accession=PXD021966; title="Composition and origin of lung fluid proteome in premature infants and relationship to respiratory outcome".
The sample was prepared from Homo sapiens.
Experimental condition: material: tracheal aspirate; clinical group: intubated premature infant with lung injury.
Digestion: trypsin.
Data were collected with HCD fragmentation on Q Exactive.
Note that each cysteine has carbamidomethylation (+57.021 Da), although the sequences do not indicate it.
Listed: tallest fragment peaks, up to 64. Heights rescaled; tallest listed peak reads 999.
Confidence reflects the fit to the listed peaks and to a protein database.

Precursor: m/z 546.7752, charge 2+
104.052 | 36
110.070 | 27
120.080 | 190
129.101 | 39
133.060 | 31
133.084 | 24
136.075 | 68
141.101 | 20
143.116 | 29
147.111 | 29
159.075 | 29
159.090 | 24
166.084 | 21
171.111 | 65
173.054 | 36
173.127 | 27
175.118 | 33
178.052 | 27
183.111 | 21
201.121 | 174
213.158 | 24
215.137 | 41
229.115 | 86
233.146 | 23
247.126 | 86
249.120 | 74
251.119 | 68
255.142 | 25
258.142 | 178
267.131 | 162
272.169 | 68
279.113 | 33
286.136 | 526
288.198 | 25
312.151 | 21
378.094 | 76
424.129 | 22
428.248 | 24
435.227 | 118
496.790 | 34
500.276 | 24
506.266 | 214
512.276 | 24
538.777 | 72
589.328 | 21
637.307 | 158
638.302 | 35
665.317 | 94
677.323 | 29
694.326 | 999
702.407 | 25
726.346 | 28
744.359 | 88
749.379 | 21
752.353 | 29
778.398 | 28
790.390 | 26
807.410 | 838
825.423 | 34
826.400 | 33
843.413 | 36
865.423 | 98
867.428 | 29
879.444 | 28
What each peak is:
y1+	175.118
y2+	272.169
y3+	435.227
y4+	506.266
y5+	637.307
y6+	694.326
y7+	807.410
b2+	173.054
b3+	286.136
y2-NH3+	255.142
y7-NH3+	790.390
a3+	258.142
internal GI-CO	143.116
internal GI	171.111
immonium M	104.052
immonium Y	136.075
Sequence: DGILGMAYPR
How sure: high, 99%
Modifications: none
Formula: C48H77N13O14S
Theoretical neutral mass: 1091.5434 Da
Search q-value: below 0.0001
Protein: Cathepsin D (CTSD, P07339)
Location: 196-205
Measured neutral mass: 1091.536 Da
Cleavage: one end was not made by the enzyme